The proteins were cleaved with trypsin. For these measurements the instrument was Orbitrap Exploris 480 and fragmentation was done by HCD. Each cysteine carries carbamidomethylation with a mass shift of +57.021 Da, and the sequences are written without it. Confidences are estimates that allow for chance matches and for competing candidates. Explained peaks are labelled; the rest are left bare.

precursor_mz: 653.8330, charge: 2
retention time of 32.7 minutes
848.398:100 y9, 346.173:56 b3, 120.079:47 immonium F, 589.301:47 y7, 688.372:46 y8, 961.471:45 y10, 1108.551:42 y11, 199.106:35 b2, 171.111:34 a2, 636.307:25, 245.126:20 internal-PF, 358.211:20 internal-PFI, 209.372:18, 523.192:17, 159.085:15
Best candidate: TPFICVAASGGAR, probability 90%
PTMs: only the fixed ones; Molecular formula: C56H91N17O17S; Precursor mass error: +1.1 ppm; Residues the ladder does not order: T1-P2, A7-R13